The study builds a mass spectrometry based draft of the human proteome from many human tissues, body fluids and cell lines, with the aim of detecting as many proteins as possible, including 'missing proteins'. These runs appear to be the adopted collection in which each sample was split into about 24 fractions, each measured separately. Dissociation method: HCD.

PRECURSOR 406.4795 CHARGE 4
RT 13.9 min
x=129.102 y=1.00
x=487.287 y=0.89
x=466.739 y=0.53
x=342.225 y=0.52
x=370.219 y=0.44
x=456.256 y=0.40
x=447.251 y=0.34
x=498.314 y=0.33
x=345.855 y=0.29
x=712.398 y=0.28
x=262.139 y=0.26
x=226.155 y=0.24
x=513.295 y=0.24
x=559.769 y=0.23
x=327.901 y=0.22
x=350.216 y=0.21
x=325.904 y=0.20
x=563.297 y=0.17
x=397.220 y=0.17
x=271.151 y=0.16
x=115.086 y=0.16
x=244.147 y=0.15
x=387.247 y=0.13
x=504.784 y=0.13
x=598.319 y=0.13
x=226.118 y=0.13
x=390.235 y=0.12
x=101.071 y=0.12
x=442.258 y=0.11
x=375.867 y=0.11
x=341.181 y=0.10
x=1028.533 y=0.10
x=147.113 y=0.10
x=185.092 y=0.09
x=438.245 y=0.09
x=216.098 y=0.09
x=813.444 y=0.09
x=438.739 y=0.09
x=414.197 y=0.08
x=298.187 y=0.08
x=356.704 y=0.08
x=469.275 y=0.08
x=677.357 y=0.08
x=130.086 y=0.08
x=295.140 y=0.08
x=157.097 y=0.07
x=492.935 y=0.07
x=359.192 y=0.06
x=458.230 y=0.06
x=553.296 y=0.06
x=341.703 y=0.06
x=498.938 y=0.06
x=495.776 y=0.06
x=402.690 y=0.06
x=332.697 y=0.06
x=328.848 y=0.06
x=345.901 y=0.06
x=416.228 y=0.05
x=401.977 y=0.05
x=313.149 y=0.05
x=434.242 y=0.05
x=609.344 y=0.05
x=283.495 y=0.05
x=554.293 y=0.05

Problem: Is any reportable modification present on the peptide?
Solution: No modifications to list.

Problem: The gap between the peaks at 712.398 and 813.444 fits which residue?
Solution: Peak-to-peak difference 101.046; matches threonine (T), residue mass 101.048.

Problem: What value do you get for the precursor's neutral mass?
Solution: The calculation (m/z − 1.00728) × 4 returns 1621.889 Da.

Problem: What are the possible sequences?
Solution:
- RNVKPSQTPQPKDK (0.99)

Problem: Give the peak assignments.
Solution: 101.071 [imm Q]; 129.102 [y1-H2O]; 130.086 [y1-NH3]; 147.113 [y1]; 157.097 [int(PS-CO)]; 185.092 [int(PS)]; 216.098 [int(SQ)]; 226.118 [int(PQ)]; 226.155 [int(KP)]; 244.147 [y4++]; 262.139 [y2]; 271.151 [b2]; 295.140 [int(PSQ-H2O)]; 298.187 [b5++]; 313.149 [int(PSQ)]; 332.697 [b6-H2O++]; 341.181 [int(PKD)]; 341.703 [b6++]; 342.225 [a3]; 356.704 [y6++]; 370.219 [b3]; 375.867 [y10+++]; 390.235 [y3]; 397.220 [b7-NH3++]; 401.977 [parent-H2O++++]; 414.197 [int(PSQT)]; 447.251 [b8-H2O++]; 456.256 [b8++]; 469.275 [y4-H2O]; 487.287 [y4]; 492.935 [b13+++]; 495.776 [b9-H2O++]; 498.314 [b4]; 504.784 [b9++]; 554.293 [y10-H2O++]; 563.297 [y10++]; 598.319 [y5-NH3]; 712.398 [y6]; 813.444 [y7]; 1028.533 [y9]

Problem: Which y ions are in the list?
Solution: y1, y2, y3, y4, y6, y7, y9 and y10.

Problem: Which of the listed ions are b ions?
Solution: b2, b3, b4, b5, b6, b8, b9 and b13.

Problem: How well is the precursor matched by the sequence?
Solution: By calculation the m/z is 406.4798, which means an error of -0.7 ppm.